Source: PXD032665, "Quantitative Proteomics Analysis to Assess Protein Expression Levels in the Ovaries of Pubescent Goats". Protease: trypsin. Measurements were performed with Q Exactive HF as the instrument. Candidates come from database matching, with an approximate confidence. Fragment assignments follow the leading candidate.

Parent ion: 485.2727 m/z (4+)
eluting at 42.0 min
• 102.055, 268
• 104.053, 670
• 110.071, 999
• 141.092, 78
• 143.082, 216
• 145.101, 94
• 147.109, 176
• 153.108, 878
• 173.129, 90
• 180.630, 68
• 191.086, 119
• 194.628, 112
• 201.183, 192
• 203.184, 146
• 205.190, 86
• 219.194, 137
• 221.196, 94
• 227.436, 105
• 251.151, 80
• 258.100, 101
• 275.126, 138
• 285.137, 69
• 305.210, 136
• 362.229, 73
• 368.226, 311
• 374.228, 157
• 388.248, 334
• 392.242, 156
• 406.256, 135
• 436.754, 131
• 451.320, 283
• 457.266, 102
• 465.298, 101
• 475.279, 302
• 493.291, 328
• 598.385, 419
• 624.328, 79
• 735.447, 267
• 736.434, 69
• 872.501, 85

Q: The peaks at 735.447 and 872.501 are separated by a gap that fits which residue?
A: That is a gap of 137.054, so it matches histidine (H) (residue mass 137.059).

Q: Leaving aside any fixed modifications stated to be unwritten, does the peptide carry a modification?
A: Yes, modified as follows: an iTRAQ 8-plex tag on the N-terminus and an iTRAQ 8-plex tag on K11.

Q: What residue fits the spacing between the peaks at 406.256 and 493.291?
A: Here the gap is 87.035, a match for serine (S) with its residue mass of 87.032.

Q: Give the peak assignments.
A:
y1 451.32
y2 598.39
y3 735.45
y3^2+ 368.23
y4 872.50
y4^2+ 436.75
b1 406.26
b2 493.29
b3 624.33
b2-H2O 475.28
a2 465.30
int IH 251.15
int HH 275.13
immonium E 102.06
immonium M 104.05
immonium H 110.07
intact tag 305.21

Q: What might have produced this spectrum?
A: {"(+304.21)-TSMESLIHHFK(+304.21)": "near certain"}

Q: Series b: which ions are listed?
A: b1, b2 and b3.